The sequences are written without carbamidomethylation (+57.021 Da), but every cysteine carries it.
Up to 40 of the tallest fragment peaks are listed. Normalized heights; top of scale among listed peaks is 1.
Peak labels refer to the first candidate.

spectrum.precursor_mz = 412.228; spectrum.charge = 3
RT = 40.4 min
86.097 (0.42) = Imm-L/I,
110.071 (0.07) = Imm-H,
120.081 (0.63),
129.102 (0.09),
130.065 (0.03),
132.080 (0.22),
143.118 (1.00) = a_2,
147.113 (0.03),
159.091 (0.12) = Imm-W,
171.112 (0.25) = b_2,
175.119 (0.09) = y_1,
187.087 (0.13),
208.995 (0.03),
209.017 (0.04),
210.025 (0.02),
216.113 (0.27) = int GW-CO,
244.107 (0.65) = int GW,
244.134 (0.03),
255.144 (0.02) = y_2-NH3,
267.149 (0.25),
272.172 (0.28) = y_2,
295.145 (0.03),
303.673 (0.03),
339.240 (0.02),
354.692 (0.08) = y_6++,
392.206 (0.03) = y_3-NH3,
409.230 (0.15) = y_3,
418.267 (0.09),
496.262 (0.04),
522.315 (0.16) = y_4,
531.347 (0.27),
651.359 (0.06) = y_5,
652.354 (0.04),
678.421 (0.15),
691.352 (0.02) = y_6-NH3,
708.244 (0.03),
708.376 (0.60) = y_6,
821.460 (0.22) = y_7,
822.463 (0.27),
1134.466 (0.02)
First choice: AVGWIGELHPR [0.99]
Matched intensity: 64%
Cleavages seen: 8 of 10
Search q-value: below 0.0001

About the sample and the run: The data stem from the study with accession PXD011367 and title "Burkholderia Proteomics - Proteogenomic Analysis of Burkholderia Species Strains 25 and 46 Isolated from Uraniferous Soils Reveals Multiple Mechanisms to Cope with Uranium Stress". Species of origin: Burkholderia sp. H5.7(2011). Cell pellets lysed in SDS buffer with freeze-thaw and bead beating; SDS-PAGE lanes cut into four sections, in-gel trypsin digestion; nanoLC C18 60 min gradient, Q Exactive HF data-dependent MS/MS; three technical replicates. Experimental condition: strain: SRS-46; genome: SAMN08567954; material: cells; treatment: uranyl nitrate; dose: 1000 µM uranium; time: 1 day; medium: 4 M medium with 0.04% yeast extract. Protein digestion was performed with trypsin.